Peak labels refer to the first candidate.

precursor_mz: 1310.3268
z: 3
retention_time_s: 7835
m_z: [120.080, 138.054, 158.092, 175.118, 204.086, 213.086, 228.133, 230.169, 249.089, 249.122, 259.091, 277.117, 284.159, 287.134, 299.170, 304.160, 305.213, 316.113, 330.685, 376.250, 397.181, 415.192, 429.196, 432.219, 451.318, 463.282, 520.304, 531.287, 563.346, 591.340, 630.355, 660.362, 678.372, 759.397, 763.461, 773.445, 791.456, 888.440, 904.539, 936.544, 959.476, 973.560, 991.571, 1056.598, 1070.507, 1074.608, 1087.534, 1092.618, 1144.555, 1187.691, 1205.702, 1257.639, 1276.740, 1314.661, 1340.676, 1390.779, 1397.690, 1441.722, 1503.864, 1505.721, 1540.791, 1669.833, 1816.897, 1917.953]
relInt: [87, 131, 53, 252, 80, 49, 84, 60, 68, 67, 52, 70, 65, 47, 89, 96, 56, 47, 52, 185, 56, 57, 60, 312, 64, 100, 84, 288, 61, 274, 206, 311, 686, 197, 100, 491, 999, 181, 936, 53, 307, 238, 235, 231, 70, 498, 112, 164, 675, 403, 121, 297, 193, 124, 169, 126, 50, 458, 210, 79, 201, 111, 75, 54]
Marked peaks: 175.118 -> y1, 304.160 -> y2, 432.219 -> y3, 531.287 -> y4, 630.355 -> y5, 759.397 -> y6, 888.440 -> y7, 959.476 -> y8, 1087.534 -> y9, 1144.555 -> y10, 1257.639 -> y11, 1505.721 -> y13, 376.250 -> b1, 463.282 -> b2, 520.304 -> b3, 591.340 -> b4, 678.372 -> b5, 791.456 -> b6, 904.539 -> b7, 991.571 -> b8, 1092.618 -> b9, 1205.702 -> b10, 1276.740 -> b11, 1390.779 -> b12, 1503.864 -> b13, 158.092 -> y1-NH3, 287.134 -> y2-NH3, 415.192 -> y3-NH3, 1070.507 -> y9-NH3, 1340.676 -> y12-CH4SO, 1441.722 -> y13-CH4SO, 1540.791 -> y14-CH4SO, 1669.833 -> y15-CH4SO, 1816.897 -> y16-CH4SO, 1917.953 -> y17-CH4SO, 660.362 -> b5-H2O, 773.445 -> b6-H2O, 973.560 -> b8-H2O, 1074.608 -> b9-H2O, 1187.691 -> b10-H2O, 563.346 -> a4, 763.461 -> a6, 228.133 -> int. NL, 249.089 -> int. TM[Oxidation], 249.122 -> int. TF, 259.091 -> int. EE, 277.117 -> int. FE, 299.170 -> int. LAN, 316.113 -> int. EGE, 429.196 -> int. LEGE, 120.080 -> imm(F), 305.213 -> whole tag
Proposed sequence: [TMTpro]-ASGASILSTLANLEGEETFEVTM[Oxidation]LGQAEEVVQER (prob. 99%)
Calculated mass: 3927.9584 Da
Error: +0.0 ppm
Explained intensity: 92%
Backbone bonds with an ion: 25 of 33
Protein match: T-complex protein 1 subunit alpha (Tcp1, P11983)
Precursor neutral mass: 3927.959 Da

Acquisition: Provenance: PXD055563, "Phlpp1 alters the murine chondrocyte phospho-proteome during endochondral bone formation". Sample organism: Mus musculus. Sample details: material: chondrocytes; extract: total protein (unenriched); fraction: 11. The digest was prepared with trypsin. Data were collected on Orbitrap Fusion Lumos.